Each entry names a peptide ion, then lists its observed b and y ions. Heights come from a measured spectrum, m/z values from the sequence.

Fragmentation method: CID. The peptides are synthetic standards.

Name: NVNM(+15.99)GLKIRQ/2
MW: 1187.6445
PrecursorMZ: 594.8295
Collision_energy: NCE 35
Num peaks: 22
214.12 9 b2
303.18 27 y2
328.16 5 b3
329.22 1 y5^2+
357.73 1 y6^2+
387.20 2 b7^2+
416.26 31 y3
431.25 6 y7^2+
475.20 6 b4
488.27 67 y8^2+
521.79 100 b9^2+
532.22 4 b5
537.81 14 y9^2+
544.36 27 y4
645.30 9 b6
657.44 5 y5
714.46 28 y6
773.40 3 b7
861.50 12 y7
886.48 13 b8
975.54 21 y8
1042.58 15 b9

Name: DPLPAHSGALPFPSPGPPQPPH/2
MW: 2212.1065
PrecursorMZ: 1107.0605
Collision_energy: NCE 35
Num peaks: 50
326.17 1 b3
350.18 3 y3
423.22 1 b4
478.24 1 y4
494.26 1 b5
575.29 1 y5
579.29 1 y11^2+
631.32 1 b6
650.84 1 b13^2+
672.35 3 y6
684.36 1 y13^2+
694.35 1 b14^2+
718.35 1 b7
729.37 1 y7
742.88 1 b15^2+
748.39 1 y15^2+
775.37 1 b8
819.92 1 b17^2+
826.42 12 y8
846.41 4 b9
860.43 3 y17^2+
895.95 1 y18^2+
913.45 1 y9
932.47 1 b19^2+
944.48 34 y19^2+
959.49 16 b10
981.00 1 b20^2+
1001.02 9 y20^2+
1010.51 10 y10
1029.53 1 b21^2+
1049.55 100 y21^2+
1056.55 1 b11
1157.57 1 y11
1203.62 5 b12
1254.63 32 y12
1300.67 1 b13
1367.71 4 y13
1387.70 3 b14
1438.75 1 y14
1484.75 1 b15
1495.77 3 y15
1541.77 2 b16
1582.80 4 y16
1638.83 1 b17
1719.86 1 y17
1735.88 1 b18
1790.90 1 y18
1863.94 5 b19
1887.95 1 y19
1960.99 1 b20

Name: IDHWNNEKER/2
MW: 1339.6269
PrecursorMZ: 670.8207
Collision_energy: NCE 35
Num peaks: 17
304.16 2 y2
366.18 9 b3
432.26 8 y3
488.24 4 y7^2+
519.24 1 b8^2+
552.26 6 b4
556.77 100 y8^2+
561.30 3 y4
614.28 7 y9^2+
675.34 2 y5
780.34 1 b6
789.38 19 y6
909.38 3 b7
975.46 24 y7
1037.48 2 b8
1112.52 2 y8
1166.52 3 b9